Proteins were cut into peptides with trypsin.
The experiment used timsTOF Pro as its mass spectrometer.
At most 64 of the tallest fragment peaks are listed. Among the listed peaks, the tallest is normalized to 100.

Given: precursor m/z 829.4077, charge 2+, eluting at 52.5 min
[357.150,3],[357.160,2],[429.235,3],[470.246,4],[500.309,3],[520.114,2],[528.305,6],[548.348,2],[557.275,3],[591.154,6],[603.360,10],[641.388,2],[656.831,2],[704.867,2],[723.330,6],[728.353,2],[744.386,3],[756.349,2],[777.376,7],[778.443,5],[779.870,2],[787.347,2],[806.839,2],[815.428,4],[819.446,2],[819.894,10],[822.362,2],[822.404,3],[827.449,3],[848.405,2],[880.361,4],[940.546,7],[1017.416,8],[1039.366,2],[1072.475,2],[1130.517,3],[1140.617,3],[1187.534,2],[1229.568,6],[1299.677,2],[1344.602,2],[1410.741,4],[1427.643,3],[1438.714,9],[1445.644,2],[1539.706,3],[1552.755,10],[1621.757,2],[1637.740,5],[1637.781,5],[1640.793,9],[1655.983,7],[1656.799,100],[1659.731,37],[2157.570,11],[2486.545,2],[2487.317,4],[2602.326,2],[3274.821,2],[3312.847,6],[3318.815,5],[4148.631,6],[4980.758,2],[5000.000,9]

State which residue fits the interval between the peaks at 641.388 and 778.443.
The gap comes to 137.055. The residue that fits is histidine (H), residue mass 137.059.

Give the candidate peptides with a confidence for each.
VLTDVLHYC[Carbamidomethyl]SLHNS, probability 0.99

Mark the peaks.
{"357.150": "y_3", "557.275": "y_5", "880.361": "y_7", "1017.416": "y_8", "1130.517": "y_9", "1229.568": "y_10", "1344.602": "y_11", "1445.644": "y_12", "723.330": "y_12²⁺", "779.870": "y_13²⁺", "429.235": "b_4", "528.305": "b_5", "641.388": "b_6", "778.443": "b_7", "1438.714": "b_12", "1552.755": "b_13", "1427.643": "y_12-H2O", "500.309": "a_5"}

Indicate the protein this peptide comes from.
ARID domain-containing protein (JYZ213_LOCUS10260, A0A813Z7L2, Adineta steineri), residues 1853 to 1866; the same sequence is also encoded elsewhere (other genes: 6).

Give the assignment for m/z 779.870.
The peak at m/z 779.870 belongs to y_13²⁺, i.e. the last 13 residues (LTDVLHYCSLHNS), charge 2+.